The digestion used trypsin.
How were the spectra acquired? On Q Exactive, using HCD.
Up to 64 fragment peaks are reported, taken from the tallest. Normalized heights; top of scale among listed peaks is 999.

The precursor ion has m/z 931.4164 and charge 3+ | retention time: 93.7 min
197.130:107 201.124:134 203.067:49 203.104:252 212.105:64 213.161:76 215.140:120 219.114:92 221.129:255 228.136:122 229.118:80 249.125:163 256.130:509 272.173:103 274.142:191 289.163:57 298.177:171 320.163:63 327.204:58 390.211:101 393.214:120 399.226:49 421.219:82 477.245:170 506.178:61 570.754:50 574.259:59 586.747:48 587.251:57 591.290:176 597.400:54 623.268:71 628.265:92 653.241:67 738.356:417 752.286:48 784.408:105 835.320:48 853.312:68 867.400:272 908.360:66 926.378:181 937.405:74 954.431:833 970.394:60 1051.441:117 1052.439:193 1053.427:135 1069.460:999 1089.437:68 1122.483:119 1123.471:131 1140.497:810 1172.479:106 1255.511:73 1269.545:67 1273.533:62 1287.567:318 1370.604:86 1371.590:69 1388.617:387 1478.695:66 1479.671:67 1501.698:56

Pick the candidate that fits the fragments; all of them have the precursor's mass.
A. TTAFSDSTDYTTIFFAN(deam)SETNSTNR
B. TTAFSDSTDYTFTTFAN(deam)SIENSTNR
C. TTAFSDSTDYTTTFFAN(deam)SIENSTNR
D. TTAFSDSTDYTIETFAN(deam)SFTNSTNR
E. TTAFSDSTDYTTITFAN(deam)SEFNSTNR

E, that is, TTAFSDSTDYTTITFAN(deam)SEFNSTNR. Matched b and y ions stand at 11 for A, 9 for B, 10 for C, 9 for D and 18 for E.

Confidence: 0.99
Fragment ions:
y9+	1069.460
y8+	954.431
y10+	1140.497
b3-H2O+	256.130
y6+	738.356
y12+	1388.617
y11+	1287.567
y7+	867.400
int(TF-CO)	221.129
b2+	203.104
y9-NH3+	1052.439
b3+	274.142
b9+	926.378
y5+	591.290
y4+	477.245
int(TF)	249.125
y10-NH3+	1123.471
int(TI)	215.140
y10-H2O+	1122.483
y9-H2O+	1051.441
int(TI-H2O)	197.130
b11-H2O+	1172.479
y3+	390.211
int(AF)	219.114
y12-H2O+	1370.604
y8-NH3+	937.405
b6+	623.268
y12-NH3+	1371.590
b10+	1089.437
y11-H2O+	1269.545
b9-H2O+	908.360
int(TAF)	320.163
b12-H2O+	1273.533
y5-NH3+	574.259
y2+	289.163
y13+	1501.698
y10++	570.754
int(SD)	203.067